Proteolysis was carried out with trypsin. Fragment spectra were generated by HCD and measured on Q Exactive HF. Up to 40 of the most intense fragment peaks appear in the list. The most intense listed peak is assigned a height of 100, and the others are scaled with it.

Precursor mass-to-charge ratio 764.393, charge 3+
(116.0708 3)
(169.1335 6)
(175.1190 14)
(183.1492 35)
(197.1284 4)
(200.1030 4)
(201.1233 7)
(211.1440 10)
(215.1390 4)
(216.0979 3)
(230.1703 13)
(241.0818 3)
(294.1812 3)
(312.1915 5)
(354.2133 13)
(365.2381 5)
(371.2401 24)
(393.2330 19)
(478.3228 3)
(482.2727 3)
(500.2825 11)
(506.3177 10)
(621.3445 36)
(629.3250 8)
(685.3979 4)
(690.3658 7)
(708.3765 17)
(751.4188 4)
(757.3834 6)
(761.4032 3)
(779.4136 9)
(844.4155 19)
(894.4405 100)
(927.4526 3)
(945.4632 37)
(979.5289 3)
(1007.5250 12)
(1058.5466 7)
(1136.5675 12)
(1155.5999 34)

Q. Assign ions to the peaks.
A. 169.13 (int. PV-CO), 175.12 (y1), 183.15 (int. PI-CO), 197.13 (int. PV), 211.14 (int. PI), 215.14 (int. IT), 216.10 (int. SQ), 230.17 (whole tag), 294.18 (int. PIT-H2O), 312.19 (int. PIT), 354.21 (y3-NH3), 365.24 (a1), 371.24 (y3), 393.23 (b1), 478.32 (a2), 482.27 (y4-H2O), 500.28 (y4), 506.32 (b2), 621.34 (b3), 629.33 (y5), 690.37 (b4-H2O), 708.38 (b4), 751.42 (a5), 757.38 (y6), 761.40 (b5-H2O), 779.41 (b5), 844.42 (y7), 894.44 (b6), 927.45 (y8-H2O), 945.46 (y8), 979.53 (a7), 1007.53 (b7), 1058.55 (y9), 1136.57 (b8), 1155.60 (y10)

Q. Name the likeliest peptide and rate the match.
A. [+229.1629]-YIDSADLEPITSQEEPVR
Chance of being right: 99%

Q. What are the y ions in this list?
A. y1, y3, y4, y5, y6, y7, y8, y9 and y10.